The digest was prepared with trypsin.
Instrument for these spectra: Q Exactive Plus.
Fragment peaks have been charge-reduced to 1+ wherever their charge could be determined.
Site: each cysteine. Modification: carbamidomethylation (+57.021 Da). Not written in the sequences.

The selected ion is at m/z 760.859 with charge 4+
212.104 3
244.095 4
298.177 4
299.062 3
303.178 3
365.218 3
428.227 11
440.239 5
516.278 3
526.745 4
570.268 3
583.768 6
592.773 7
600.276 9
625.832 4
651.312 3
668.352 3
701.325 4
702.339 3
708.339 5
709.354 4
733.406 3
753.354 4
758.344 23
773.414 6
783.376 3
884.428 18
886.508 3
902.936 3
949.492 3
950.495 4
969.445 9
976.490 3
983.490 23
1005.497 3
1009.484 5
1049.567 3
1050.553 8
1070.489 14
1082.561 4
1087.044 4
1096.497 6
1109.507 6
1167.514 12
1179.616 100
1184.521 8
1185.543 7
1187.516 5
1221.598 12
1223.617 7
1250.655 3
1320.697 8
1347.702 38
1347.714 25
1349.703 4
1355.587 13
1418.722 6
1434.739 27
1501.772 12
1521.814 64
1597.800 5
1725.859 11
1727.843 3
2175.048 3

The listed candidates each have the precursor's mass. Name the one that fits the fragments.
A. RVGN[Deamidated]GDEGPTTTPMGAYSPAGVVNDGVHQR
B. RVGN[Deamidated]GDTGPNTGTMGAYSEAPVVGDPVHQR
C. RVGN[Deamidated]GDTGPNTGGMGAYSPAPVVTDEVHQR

Final answer: C, RVGN[Deamidated]GDTGPNTGGMGAYSPAPVVTDEVHQR.

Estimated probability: 95%
Fragment annotation: 1179.616 y10, 1347.702 y12, 1434.739 y13, 983.490 y8, 758.344 b8, 884.428 y7, 1070.489 b11, 1167.514 b13-NH3, 1725.859 y16, 428.227 b4, 600.276 b6, 969.445 b10, 1184.521 b13, 592.773 b13 2+, 583.768 b13-H2O 2+, 1109.507 b12-H2O, 1597.800 y14, 440.239 y3, 625.832 y11 2+, 526.745 b11-H2O 2+, 1082.561 y9, 701.325 b7, 709.354 y13-NH3 2+, 783.376 y6, 1250.655 y11, 365.218 int(PAPV), 212.104 int(PN), 668.352 y5, 303.178 y2